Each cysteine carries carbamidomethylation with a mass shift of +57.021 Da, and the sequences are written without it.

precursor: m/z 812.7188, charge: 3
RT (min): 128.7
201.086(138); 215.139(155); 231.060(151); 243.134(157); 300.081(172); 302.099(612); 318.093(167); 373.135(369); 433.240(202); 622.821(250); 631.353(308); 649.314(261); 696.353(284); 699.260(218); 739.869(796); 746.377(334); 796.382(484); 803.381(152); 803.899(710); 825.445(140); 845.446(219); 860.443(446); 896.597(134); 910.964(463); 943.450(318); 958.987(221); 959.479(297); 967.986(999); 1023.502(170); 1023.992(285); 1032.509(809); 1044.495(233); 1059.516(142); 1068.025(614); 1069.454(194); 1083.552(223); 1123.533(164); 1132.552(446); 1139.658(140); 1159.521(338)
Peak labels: {"y6": 631.353, "y7 +D": 746.377, "y8 +V": 845.446, "y11^2 +RQD": 622.821, "y12^2 +F": 696.353, "y13^2 +S": 739.869, "y14^2 +Q": 803.899, "y15^2 +L": 860.443, "y16^2 +T": 910.964, "y17^2 +N": 967.986, "y18^2 +E": 1032.509, "y19^2 +A": 1068.025, "y20^2 +E": 1132.552, "b2 +[Carbamyl]-EE": 302.099, "b3 +A": 373.135, "y9-NH3": 943.450, "y17-H2O^2": 958.987, "y17-NH3^2": 959.479, "y18-H2O^2": 1023.502, "y18-NH3^2": 1023.992, "y19-NH3^2": 1059.516, "y20-H2O^2": 1123.533, "b6-H2O": 699.260, "EA internal": 201.086, "TL internal": 215.139}
Plausible peptides: {"[Carbamyl]-EEAENTLQSFRQDVDNASLAR": "firm, 99%"}
Formula: C99H158N32O40; Theoretical neutral mass: 2435.1313 Da; Protein: Vimentin (VIM, P08670); Position in protein: 197-217; Neutral mass: 2435.135 Da

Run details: Biological source: Homo sapiens. Sample details: run type: fraction series; material: cell lysate tryptic digest; method: 2D SCX-RP UHPLC-MS/MS, long gradients; fraction: SCX 10 mM salt step. The peptides come from proteins digested with trypsin. Note that fragmentation was by HCD.